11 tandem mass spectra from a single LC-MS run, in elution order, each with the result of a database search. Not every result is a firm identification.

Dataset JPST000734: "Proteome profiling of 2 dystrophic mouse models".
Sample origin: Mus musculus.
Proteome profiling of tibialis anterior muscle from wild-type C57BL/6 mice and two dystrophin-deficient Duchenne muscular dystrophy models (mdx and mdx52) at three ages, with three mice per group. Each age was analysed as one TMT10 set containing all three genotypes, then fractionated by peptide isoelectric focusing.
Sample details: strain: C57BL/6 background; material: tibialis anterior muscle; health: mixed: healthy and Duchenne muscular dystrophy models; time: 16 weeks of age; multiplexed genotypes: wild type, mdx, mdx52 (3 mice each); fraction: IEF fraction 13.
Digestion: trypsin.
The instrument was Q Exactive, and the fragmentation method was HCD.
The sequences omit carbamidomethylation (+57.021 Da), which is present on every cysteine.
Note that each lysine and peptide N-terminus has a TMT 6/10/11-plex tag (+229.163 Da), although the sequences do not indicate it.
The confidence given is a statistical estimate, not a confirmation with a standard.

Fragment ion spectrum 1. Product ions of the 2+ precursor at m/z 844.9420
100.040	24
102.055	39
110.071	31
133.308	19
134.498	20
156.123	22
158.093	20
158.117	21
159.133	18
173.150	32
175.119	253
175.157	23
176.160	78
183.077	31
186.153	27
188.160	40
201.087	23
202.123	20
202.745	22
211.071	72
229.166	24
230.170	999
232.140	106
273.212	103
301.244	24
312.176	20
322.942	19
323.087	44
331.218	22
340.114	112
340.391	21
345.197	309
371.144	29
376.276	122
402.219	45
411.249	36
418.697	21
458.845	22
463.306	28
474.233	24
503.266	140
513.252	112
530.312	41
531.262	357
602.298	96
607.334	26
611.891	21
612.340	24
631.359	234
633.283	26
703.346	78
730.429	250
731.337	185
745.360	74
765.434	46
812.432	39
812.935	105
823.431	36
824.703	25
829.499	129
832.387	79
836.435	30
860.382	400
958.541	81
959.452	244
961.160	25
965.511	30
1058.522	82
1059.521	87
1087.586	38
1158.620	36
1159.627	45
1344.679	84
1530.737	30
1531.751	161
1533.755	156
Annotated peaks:
ion	m/z
y1+	376.276
y3+	530.312
y4+	631.359
y5+	730.429
y6+	829.499
y7+	958.541
y8+	1087.586
y9+	1158.620
y11+	1344.679
b1+	345.197
b2+	402.219
b3+	531.262
b4+	602.298
b5+	731.337
b6+	860.382
b7+	959.452
b8+	1058.522
b3-H2O+	513.252
a3+	503.266
a5+	703.346
a6+	832.387
precursor-NH3++	836.435
internal-EA-H2O	183.077
internal-EA	201.087
E immonium	102.055
tag ion	230.170
b8+ 13C	1059.521
y9+ 13C	1159.627
Candidates, best first:
* DGEAEEVVTN[-17.0265]GK | 0.75

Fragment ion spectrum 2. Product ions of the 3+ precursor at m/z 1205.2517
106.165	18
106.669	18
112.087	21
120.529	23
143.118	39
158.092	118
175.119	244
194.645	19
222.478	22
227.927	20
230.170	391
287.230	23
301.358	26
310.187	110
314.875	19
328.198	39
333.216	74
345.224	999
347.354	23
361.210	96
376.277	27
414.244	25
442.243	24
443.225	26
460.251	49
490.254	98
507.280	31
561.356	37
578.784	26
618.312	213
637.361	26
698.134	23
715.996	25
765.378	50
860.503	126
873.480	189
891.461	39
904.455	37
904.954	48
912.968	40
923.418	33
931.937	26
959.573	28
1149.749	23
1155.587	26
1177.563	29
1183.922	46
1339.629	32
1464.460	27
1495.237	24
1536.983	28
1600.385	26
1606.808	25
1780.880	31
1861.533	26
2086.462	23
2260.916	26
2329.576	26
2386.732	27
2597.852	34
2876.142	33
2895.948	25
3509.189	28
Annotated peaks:
ion	m/z
y1+	175.119
y3+	345.224
y4+	460.251
y8+	873.480
b1+	361.210
b2+	490.254
b3+	618.312
b4+	765.378
y1-NH3+	158.092
y3-NH3+	328.198
y4-H2O+	442.243
y4-NH3+	443.225
a1+	333.216
R-NH3 immonium	112.087
tag ion	230.170
Candidates, best first:
* MEQFTAQNEEEKTGGM[+15.9949]AGGGPDALQTDGLR at M+1 | 0.75
* MEQFTAQNEEEKTGGMAGGGP[+15.9949]DALQTDGLR at M+1 | 0.15
Positional isomers that this scan does not fully resolve.

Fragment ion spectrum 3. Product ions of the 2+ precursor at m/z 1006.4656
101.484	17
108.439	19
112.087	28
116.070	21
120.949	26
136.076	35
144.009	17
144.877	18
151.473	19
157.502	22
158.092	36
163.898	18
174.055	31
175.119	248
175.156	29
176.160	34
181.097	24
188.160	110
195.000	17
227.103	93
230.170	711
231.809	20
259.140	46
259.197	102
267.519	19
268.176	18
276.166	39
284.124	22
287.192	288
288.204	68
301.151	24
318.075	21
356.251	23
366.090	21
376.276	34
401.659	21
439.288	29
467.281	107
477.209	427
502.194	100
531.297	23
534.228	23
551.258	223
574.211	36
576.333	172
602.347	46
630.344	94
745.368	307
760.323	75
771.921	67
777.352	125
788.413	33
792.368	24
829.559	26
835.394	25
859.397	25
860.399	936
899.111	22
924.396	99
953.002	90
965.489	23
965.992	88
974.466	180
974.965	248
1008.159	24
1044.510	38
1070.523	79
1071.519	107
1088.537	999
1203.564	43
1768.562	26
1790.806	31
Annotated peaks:
ion	m/z
y1+	175.119
y2+	276.166
y4+	551.258
y6+	777.352
y9+	1088.537
y10+	1203.564
b1+	287.192
b6+	924.396
y1-NH3+	158.092
y2-NH3+	259.140
y3-NH3+	477.209
y4-NH3+	534.228
y6-NH3+	760.323
y8-NH3+	974.466
y9-H2O+	1070.523
y9-NH3+	1071.519
b3-CH4SO+	467.281
b4-CH4SO+	630.344
b5-CH4SO+	745.368
b6-CH4SO+	860.399
a1+	259.197
a2+	356.251
internal-PE	227.103
internal-PEG	284.124
internal-PEGW[+31.9898]	502.194
R-NH3 immonium	112.087
Y immonium	136.076
tag ion	230.170
Candidates, best first:
* GPM[+15.9949]YDDPTLPEGW[+31.9898]TR | 0.85
* GP[+15.9949]MYDDPTLPEGW[+31.9898]TR | 0.05
Positional isomers that this scan does not fully resolve.
Bond coverage: 7 of 14

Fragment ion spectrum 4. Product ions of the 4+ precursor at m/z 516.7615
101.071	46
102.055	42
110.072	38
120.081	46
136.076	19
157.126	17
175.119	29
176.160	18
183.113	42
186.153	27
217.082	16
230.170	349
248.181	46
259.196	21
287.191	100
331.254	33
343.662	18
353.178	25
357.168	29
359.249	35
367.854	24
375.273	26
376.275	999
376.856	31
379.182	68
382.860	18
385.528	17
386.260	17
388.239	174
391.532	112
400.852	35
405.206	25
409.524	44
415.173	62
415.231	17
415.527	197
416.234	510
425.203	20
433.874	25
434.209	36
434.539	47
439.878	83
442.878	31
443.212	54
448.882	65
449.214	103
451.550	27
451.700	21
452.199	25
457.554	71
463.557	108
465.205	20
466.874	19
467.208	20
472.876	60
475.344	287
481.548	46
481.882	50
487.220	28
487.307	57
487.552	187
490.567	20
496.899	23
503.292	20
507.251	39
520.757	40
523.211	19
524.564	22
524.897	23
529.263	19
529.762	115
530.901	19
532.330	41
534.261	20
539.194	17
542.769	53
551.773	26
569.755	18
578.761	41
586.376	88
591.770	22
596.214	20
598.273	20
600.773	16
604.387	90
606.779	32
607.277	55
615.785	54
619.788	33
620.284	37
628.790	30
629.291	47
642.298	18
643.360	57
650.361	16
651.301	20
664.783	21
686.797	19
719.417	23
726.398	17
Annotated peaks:
ion	m/z
y1+	376.275
y2+	475.344
y3+	604.387
y4++	379.182
y6++	487.220
b1+	287.191
b2+	416.234
b4+	643.360
y1-NH3+	359.249
y3-H2O+	586.376
b5-H2O+	726.398
a1+	259.196
a2+	388.239
a3+	487.307
internal-DT	217.082
Q immonium	101.071
E immonium	102.055
F immonium	120.081
tag ion	230.170
Candidates, best first:
* GEVQTVTFDTDEVK and a calcium ion in place of two protons (+37.947 Da), position not fixed by the fragments | 0.90

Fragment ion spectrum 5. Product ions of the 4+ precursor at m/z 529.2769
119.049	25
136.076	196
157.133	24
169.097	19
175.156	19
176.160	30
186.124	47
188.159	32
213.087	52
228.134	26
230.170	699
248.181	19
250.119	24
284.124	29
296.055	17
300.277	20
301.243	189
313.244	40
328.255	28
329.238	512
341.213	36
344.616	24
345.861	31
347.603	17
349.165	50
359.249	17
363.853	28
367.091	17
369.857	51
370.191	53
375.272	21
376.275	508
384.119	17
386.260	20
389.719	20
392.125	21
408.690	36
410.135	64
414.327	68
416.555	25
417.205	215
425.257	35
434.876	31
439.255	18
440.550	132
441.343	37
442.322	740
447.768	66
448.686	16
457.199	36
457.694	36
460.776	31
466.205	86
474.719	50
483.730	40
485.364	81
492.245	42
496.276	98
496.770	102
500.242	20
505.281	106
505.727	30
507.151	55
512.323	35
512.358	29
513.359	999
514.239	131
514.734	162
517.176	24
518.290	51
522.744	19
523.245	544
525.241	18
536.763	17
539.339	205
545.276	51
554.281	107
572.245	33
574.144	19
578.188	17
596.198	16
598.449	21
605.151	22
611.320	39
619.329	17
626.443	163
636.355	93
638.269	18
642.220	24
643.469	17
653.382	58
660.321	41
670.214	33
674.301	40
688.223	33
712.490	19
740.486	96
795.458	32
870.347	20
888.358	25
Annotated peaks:
ion	m/z
y1+	376.275
y2+	539.339
y3+	653.382
y5+	795.458
y6++	474.719
y7++	523.245
y9++	638.269
b1+	329.238
b2+	442.322
b3+	513.359
b4+	626.443
b5+	740.486
y1-NH3+	359.249
y3-NH3+	636.355
y5-NH3++	389.719
y6-NH3++	466.205
y7-H2O++	514.239
y7-NH3++	514.734
y8-NH3++	572.245
a1+	301.243
a2+	414.327
a3+	485.364
a4+	598.449
a5+	712.490
internal-DP	213.087
internal-IN	228.134
internal-D[+37.9469]AA	296.055
internal-PD[+37.9469]AAN	507.151
internal-PD[+37.9469]AANY	670.214
Y immonium	136.076
tag ion	230.170
Candidates, best first:
* VIAINVDDPDAANYK + a calcium ion in place of two protons (+37.947 Da) (site open) | 0.90

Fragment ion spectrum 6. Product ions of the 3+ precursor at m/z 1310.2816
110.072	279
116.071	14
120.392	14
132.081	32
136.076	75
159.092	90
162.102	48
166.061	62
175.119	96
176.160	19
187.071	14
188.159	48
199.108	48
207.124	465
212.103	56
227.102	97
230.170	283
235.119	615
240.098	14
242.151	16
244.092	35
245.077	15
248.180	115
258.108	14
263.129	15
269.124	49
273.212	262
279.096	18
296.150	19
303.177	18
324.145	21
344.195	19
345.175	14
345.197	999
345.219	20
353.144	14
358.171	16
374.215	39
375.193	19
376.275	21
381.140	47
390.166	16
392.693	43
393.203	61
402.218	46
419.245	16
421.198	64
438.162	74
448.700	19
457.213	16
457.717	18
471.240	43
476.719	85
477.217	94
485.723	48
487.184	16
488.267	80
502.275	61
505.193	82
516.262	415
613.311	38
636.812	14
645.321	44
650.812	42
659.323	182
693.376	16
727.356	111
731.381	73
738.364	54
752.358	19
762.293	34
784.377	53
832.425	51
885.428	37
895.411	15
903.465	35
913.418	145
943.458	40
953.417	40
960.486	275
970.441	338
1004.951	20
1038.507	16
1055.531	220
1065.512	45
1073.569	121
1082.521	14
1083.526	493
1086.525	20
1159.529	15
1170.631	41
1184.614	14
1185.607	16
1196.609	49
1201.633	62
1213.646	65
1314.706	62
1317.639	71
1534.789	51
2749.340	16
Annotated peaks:
ion	m/z
y1+	175.119
y2+	303.177
y3+	374.215
y4+	502.275
y6+	731.381
y7+	832.425
y8+	903.465
y9+	960.486
y10+	1073.569
y11+	1201.633
y12+	1314.706
y14+	1534.789
b1+	345.197
b2+	402.218
b3+	516.262
b4+	613.311
b5+	727.356
b6+	784.377
b7+	913.418
b8+	970.441
b9+	1083.526
b11+	1317.639
b11++	659.323
b12++	752.358
y9-NH3+	943.458
b7-H2O+	895.411
b8-NH3+	953.417
b9-H2O+	1065.512
b11-NH3++	650.812
a3+	488.267
a7+	885.428
a9+	1055.531
internal-GE	187.071
internal-PE-CO	199.108
internal-PH-CO	207.124
internal-NP	212.103
internal-PE	227.102
internal-PH	235.119
internal-EQ-H2O	240.098
internal-LQ	242.151
internal-GEG	244.092
internal-DE	245.077
internal-EQ	258.108
internal-GNP	269.124
internal-YD	279.096
internal-HW-CO	296.150
internal-HW	324.145
internal-TQQ	358.171
internal-PEY	390.166
internal-PHW	421.198
internal-PEYD	505.193
internal-PEYDEQ	762.293
H immonium	110.072
Y immonium	136.076
W immonium	159.092
tag ion	230.170
Candidates, best first:
* N[+0.9840]GNPNGEGLPHWPEYDEQEGYLQIGATTQQAQR at M+1 | 0.90
Bond coverage: 23 of 32

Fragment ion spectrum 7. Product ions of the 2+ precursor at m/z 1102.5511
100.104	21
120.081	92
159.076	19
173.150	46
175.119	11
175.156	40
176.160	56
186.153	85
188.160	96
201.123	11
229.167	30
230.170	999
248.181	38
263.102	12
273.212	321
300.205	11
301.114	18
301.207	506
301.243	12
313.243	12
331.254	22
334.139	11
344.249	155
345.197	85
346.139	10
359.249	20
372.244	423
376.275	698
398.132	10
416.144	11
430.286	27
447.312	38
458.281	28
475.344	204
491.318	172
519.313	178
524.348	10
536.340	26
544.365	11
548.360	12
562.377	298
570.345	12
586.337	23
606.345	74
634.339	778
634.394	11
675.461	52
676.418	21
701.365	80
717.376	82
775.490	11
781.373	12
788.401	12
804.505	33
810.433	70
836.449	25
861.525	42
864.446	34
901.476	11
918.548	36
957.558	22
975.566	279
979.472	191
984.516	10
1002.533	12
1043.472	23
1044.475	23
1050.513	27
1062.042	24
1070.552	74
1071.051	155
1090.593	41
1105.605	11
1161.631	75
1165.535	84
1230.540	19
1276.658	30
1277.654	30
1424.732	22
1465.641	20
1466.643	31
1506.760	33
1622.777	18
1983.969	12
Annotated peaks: none
Candidates, best first: no confident match

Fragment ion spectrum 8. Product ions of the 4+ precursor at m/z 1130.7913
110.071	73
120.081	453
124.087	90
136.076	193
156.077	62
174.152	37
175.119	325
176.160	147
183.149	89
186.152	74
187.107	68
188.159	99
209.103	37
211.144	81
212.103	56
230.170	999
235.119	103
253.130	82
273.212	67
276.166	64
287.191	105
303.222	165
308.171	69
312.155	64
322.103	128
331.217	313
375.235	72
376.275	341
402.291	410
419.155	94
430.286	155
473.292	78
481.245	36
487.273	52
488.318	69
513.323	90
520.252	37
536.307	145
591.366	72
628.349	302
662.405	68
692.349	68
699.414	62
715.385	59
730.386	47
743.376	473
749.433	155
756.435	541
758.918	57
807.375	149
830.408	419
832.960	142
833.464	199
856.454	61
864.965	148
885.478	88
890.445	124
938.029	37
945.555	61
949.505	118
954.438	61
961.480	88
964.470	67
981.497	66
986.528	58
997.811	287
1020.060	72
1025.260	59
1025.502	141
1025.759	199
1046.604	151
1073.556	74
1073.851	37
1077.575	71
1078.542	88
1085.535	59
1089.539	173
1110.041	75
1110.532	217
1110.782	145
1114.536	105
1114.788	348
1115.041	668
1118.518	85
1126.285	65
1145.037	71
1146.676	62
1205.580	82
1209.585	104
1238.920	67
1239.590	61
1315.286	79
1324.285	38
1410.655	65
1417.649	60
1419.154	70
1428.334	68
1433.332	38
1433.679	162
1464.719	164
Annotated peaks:
ion	m/z
y1+	175.119
y2+	276.166
y3+	375.235
y4+	488.318
y6+	699.414
y7+	756.435
y8+	885.478
y9+	986.528
y10+	1073.556
b1+	331.217
b2+	430.286
b4+	692.349
b5+	807.375
b6+	954.438
b3-CH4SO+	513.323
b4-CH4SO+	628.349
b5-CH4SO+	743.376
b6-CH4SO+	890.445
b7-CH4SO+	961.480
a1+	303.222
a2+	402.291
F immonium	120.081
tag ion	230.170
Candidates, best first:
* TVM[+15.9949]DDFAQ[+0.9840]FLDTCCKAADKDTCFSTEGPNLVTR at M+2 | 0.50
* TVM[+15.9949]DDFAQFLDTCCKAADKDTCFSTEGPNLVTR at M+3 | 0.40
The extra dalton could be deamidation or an isotope peak.

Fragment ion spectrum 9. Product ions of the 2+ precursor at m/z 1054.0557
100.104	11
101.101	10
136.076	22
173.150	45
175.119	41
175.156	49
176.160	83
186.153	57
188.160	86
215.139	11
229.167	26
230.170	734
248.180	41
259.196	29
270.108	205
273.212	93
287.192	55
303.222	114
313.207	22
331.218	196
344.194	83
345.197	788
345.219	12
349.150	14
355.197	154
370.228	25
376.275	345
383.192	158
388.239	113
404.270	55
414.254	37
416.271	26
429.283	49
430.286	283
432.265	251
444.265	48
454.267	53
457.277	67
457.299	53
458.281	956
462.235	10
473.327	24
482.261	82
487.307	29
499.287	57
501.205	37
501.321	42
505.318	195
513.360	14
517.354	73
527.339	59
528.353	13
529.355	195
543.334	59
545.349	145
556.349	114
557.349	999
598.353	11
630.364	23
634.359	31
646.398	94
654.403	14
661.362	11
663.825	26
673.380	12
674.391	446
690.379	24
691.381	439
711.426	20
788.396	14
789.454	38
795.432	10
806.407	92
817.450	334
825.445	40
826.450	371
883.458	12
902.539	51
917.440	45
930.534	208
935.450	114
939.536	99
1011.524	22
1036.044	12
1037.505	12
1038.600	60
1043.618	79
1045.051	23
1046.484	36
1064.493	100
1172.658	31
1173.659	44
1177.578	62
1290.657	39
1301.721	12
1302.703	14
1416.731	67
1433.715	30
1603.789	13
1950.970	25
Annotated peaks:
ion	m/z
y1+	376.275
y2+	505.318
y3+	634.359
y4+	691.381
y5+	806.407
y6+	935.450
y7+	1064.493
y8+	1177.578
y9+	1290.657
y10+	1433.715
b1+	331.218
b2+	432.265
b3+	545.349
b4+	674.391
b5+	817.450
b6+	930.534
b7+	1043.618
b8+	1172.658
b10+	1416.731
y2-H2O+	487.307
y5-H2O+	788.396
y6-H2O+	917.440
y7-H2O+	1046.484
b2-H2O+	414.254
b3-H2O+	527.339
a1+	303.222
a2+	404.270
a3+	517.354
a4+	646.398
a5+	789.454
a6+	902.539
precursor-H2O++	1045.051
tag ion	230.170
b8+ 13C	1173.659
Candidates, best first:
* TTLEE[+14.0157]LLEEDGEEK | 0.90
Bond coverage: 13 of 13

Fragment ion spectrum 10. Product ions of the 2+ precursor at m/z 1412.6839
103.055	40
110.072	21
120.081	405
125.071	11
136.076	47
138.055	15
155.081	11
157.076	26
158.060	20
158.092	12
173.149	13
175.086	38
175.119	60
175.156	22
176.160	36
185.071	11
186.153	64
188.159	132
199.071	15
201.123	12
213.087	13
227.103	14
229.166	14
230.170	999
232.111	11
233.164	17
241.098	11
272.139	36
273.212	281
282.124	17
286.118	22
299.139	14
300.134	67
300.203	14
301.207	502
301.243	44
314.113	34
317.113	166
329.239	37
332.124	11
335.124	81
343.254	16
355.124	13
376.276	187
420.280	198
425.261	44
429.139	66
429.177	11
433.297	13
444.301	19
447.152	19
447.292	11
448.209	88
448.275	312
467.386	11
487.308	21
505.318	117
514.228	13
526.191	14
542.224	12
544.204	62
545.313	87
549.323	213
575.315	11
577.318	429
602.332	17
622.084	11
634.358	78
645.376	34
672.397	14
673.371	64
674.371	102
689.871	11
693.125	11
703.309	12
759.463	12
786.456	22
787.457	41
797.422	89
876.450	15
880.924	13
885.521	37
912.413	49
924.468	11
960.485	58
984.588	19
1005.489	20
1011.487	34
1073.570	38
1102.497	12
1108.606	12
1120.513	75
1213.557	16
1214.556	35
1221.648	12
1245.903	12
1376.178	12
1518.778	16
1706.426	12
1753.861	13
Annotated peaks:
ion	m/z
y1+	376.276
y2+	505.318
y3+	634.358
y4+	797.422
y5+	960.485
y6+	1073.570
b1+	301.207
b2+	448.275
b3+	577.318
b4+	674.371
b5+	876.450
b6+	1005.489
b7+	1120.513
y2-H2O+	487.308
b7-H2O+	1102.497
a1+	273.212
a2+	420.280
a3+	549.323
internal-EP	227.103
internal-PW[+15.9949]-CO	272.139
internal-PW[+15.9949]	300.134
internal-W[+15.9949]E-H2O	314.113
internal-W[+15.9949]E	332.124
internal-W[+15.9949]ED-H2O	429.139
internal-EPW[+15.9949]	429.177
internal-W[+15.9949]ED	447.152
internal-PW[+15.9949]ED	544.204
F immonium	120.081
Y immonium	136.076
tag ion	230.170
Candidates, best first:
* AFEPW[+15.9949]EDIQENFLYYEEK | 0.40

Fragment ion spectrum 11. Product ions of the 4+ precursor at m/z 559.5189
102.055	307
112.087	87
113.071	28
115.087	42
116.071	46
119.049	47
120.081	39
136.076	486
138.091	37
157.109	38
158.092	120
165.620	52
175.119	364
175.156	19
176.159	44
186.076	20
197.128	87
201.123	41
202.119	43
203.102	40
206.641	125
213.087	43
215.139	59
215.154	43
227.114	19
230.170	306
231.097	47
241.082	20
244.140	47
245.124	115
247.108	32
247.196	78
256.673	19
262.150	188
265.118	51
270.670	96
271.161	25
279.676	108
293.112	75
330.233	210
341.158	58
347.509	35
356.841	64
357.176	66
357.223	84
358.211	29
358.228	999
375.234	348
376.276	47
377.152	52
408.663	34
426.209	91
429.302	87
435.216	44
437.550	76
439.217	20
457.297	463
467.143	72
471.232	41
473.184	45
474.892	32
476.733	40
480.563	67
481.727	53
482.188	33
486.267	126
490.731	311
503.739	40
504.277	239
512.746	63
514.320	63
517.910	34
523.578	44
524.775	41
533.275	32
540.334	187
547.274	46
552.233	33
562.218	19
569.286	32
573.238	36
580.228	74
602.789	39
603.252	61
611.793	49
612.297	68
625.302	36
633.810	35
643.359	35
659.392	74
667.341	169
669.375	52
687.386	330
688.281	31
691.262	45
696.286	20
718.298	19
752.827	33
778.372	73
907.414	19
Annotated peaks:
ion	m/z
y1+	175.119
y2+	262.150
y3+	375.234
y4+	504.277
y5+	667.341
y7++	482.188
y9++	603.252
y11++	718.298
b1+	358.228
b2+	457.297
b4+	687.386
y1-H2O+	157.109
y1-NH3+	158.092
y2-H2O+	244.140
y2-NH3+	245.124
y3-H2O+	357.223
y3-NH3+	358.211
y4-H2O+	486.267
y6-H2O+	778.372
y7-H2O++	473.184
b3-H2O+	540.334
b4-H2O+	669.375
a1+	330.233
a2+	429.302
a4+	659.392
internal-IT-H2O	197.128
internal-VT	201.123
internal-TE-CO	203.102
internal-TE-H2O	213.087
internal-IT	215.139
internal-TE	231.097
internal-EY-CO	265.118
internal-EY	293.112
E immonium	102.055
R-NH3 immonium	112.087
Y immonium	136.076
tag ion	230.170
Candidates, best first:
* QVTEITEIEEEYEISR + a calcium ion in place of two protons (+37.947 Da) (site open) | 0.90